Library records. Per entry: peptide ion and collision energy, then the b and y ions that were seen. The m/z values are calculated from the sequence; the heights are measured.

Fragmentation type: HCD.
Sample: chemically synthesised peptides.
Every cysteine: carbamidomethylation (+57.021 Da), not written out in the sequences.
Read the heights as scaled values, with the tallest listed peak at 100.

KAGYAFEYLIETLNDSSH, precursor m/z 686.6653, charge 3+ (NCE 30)
156.077, 100 "y_1"
200.139, 3 "b_2"
243.109, 20 "y_2"
246.134, 3 "b_5²⁺"
330.141, 13 "y_3"
387.175, 5 "y_7²⁺"
445.168, 19 "y_4"
465.721, 10 "b_8²⁺"
491.261, 6 "b_5"
522.263, 15 "b_9²⁺"
559.211, 67 "y_5"
578.805, 5 "b_10²⁺"
638.330, 9 "b_6"
643.327, 3 "b_11²⁺"
672.295, 39 "y_6"
693.851, 8 "b_12²⁺"
767.372, 45 "b_7"
773.342, 75 "y_7"
902.385, 71 "y_8"
930.436, 77 "b_8"
1015.469, 41 "y_9"
1043.520, 95 "b_9"
1128.553, 9 "y_10"
1156.604, 22 "b_10"

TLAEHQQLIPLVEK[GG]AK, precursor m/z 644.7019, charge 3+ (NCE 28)
215.139, 7 "b_2"
404.701, 12 "b_7²⁺"
449.771, 54 "y_7²⁺"
460.288, 4 "y_3"
461.243, 16 "b_8²⁺"
506.313, 3 "y_8²⁺"
517.785, 1 "b_9²⁺"
552.278, 1 "b_5"
566.311, 1 "b_10²⁺"
589.330, 9 "y_4"
680.336, 3 "b_6"
688.399, 16 "y_5"
759.444, 1 "y_12²⁺"
801.483, 8 "y_6"
808.395, 21 "b_7"
859.483, 6 "y_14²⁺"
893.497, 3 "b_15²⁺"
898.536, 100 "y_7"
921.479, 50 "b_8"
1011.620, 3 "y_8"
1034.563, 23 "b_9"

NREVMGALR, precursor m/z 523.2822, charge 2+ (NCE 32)
175.119, 100 "y_1"
271.151, 17 "b_2"
288.203, 6 "y_2"
344.166, 3 "b_6²⁺"
359.240, 3 "y_3"
379.684, 6 "b_7²⁺"
388.210, 6 "y_7²⁺"
400.194, 9 "b_3"
416.262, 29 "y_4"
466.261, 11 "y_8²⁺"
499.262, 9 "b_4"
547.302, 71 "y_5"
630.303, 9 "b_5"
646.370, 37 "y_6"
687.324, 20 "b_6"
758.361, 69 "b_7"
775.413, 63 "y_7"
871.445, 37 "b_8"

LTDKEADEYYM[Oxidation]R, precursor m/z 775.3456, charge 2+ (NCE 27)
175.119, 11 "y_1"
215.139, 14 "b_2"
322.154, 7 "y_2"
330.166, 12 "b_3"
458.261, 29 "b_4"
485.218, 16 "y_3"
587.304, 51 "b_5"
610.766, 58 "y_9²⁺"
648.281, 29 "y_4"
658.341, 29 "b_6"
668.280, 75 "y_10²⁺"
718.804, 61 "y_11²⁺"
773.368, 50 "b_7"
777.324, 65 "y_5"
892.351, 41 "y_6"
902.410, 11 "b_8"
963.388, 100 "y_7"
1065.474, 12 "b_9"
1092.430, 90 "y_8"
1220.525, 11 "y_9"
1228.537, 4 "b_10"
1335.552, 17 "y_10"
1375.572, 3 "b_11"

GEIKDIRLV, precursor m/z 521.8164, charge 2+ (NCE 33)
118.086, 2 "y_1"
187.071, 28 "b_2"
231.170, 2 "y_2"
300.155, 4 "b_3"
372.242, 29 "y_6²⁺"
387.271, 8 "y_3"
406.735, 10 "b_7²⁺"
428.784, 30 "y_7²⁺"
463.277, 3 "b_8²⁺"
493.306, 2 "y_8²⁺"
500.355, 85 "y_4"
543.277, 14 "b_5"
615.382, 100 "y_5"
743.477, 73 "y_6"
812.462, 2 "b_7"
856.561, 23 "y_7"

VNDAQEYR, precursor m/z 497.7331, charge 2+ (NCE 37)
175.119, 56 "y_1"
214.119, 17 "b_2"
329.146, 23 "b_3"
338.182, 67 "y_2"
467.225, 26 "y_3"
595.283, 45 "y_4"
666.321, 96 "y_5"
781.348, 100 "y_6"
895.390, 79 "y_7"

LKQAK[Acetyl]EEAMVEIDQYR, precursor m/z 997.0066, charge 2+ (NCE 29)
175.119, 27 "y_1"
242.186, 55 "b_2"
338.182, 20 "y_2"
370.245, 61 "b_3"
441.282, 29 "b_4"
466.241, 92 "y_3"
581.268, 49 "y_4"
611.388, 33 "b_5"
694.352, 42 "y_5"
740.430, 20 "b_6"
823.394, 84 "y_6"
869.473, 18 "b_7"
876.417, 8 "y_14²⁺"
922.463, 67 "y_7"
940.465, 59 "y_15²⁺"
1053.503, 67 "y_8"
1071.550, 6 "b_9"
1124.541, 80 "y_9"
1170.619, 20 "b_10"
1253.583, 100 "y_10"
1299.661, 6 "b_11"
1382.626, 96 "y_11"
1527.772, 7 "b_13"
1552.731, 44 "y_12"
1623.768, 51 "y_13"
1751.827, 8 "y_14"

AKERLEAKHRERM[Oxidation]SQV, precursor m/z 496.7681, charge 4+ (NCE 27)
419.888, 12 "y_10³⁺"
552.630, 6 "y_13³⁺"
595.644, 100 "y_14³⁺"
629.328, 6 "y_10²⁺"
638.343, 24 "y_15³⁺"

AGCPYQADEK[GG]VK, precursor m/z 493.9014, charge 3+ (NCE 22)
129.066, 8 "b_2"
147.113, 5 "y_1"
246.181, 4 "y_2"
289.096, 29 "b_3"
366.698, 4 "y_5²⁺"
386.149, 2 "b_4"
402.217, 6 "y_6²⁺"
466.246, 4 "y_7²⁺"
488.319, 4 "y_3"
547.777, 3 "y_8²⁺"
549.213, 17 "b_5"
596.304, 100 "y_9²⁺"
617.362, 10 "y_4"
676.319, 28 "y_10²⁺"
677.271, 12 "b_6"
704.830, 11 "y_11²⁺"
732.389, 23 "y_5"
748.308, 2 "b_7"
803.426, 29 "y_6"
863.335, 1 "b_8"
931.484, 5 "y_7"

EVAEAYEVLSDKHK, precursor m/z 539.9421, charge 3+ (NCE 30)
147.113, 20 "y_1"
229.118, 17 "b_2"
284.172, 18 "y_2"
300.155, 3 "b_3"
307.666, 2 "y_5²⁺"
364.208, 3 "y_6²⁺"
412.267, 10 "y_3"
413.743, 10 "y_7²⁺"
478.264, 13 "y_8²⁺"
527.294, 6 "y_4"
559.796, 46 "y_9²⁺"
595.314, 100 "y_10²⁺"
614.326, 42 "y_5"
659.836, 50 "y_11²⁺"
663.298, 6 "b_6"
695.354, 90 "y_12²⁺"
727.410, 47 "y_6"
744.888, 4 "y_13²⁺"
826.478, 30 "y_7"
955.521, 28 "y_8"
1118.584, 8 "y_9"
1189.621, 6 "y_10"